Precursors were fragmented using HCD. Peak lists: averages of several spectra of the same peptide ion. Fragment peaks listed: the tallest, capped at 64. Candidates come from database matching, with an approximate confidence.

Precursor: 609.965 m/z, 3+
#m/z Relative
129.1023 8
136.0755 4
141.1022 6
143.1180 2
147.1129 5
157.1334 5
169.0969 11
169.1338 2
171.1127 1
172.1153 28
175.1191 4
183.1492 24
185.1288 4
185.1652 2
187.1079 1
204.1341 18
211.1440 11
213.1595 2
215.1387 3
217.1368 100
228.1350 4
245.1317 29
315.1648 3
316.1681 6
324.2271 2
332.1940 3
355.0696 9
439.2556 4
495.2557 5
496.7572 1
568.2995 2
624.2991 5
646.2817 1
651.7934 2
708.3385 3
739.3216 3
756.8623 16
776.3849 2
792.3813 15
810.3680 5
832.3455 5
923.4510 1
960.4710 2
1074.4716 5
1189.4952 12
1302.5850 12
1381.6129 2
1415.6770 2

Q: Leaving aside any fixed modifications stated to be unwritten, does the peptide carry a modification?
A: Yes. Modification entry: a sodium ion in place of a proton on E8.

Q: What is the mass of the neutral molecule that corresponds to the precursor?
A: 1826.873 Da, i.e. (m/z − 1.00728) × 3.

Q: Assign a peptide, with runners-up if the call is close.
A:
- MIAPILDEIADEYQGK + a sodium ion in place of a proton (+21.982 Da) (site open)	99%

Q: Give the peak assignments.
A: y1-H2O at 129.1023; Y immonium at 136.0755; AP-CO internal at 141.1022; y1 at 147.1129; IA-CO internal at 157.1334; AP internal at 169.0969; PI-CO internal at 183.1492; IA internal at 185.1288; y2-NH3 at 187.1079; y2 at 204.1341; PI internal at 211.1440; a2 at 217.1368; b2 at 245.1317; y3-NH3 at 315.1648; b3 at 316.1681; PIL internal at 324.2271; y3 at 332.1940; PILD internal at 439.2556; y4 at 495.2557; y5 at 624.2991; y11 2+ at 651.7934; y12 2+ at 708.3385; y6 at 739.3216; y13 2+ at 756.8623; y14 2+ at 792.3813; y7 at 810.3680; y8 at 923.4510; y9 at 1074.4716; y10 at 1189.4952; y11 at 1302.5850; y12 at 1415.6770

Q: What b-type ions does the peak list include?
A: b2 and b3.

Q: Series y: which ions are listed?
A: y1, y2, y3, y4, y5, y6, y7, y8, y9, y10, y11, y12, y13 and y14.

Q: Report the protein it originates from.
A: Thioredoxin 1 (trxA, P0AA25), residues 38 to 53.

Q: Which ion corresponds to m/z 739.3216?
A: At m/z 739.3216 the ion is y6, which denotes the last 6 residues (DEYQGK), charge 1+.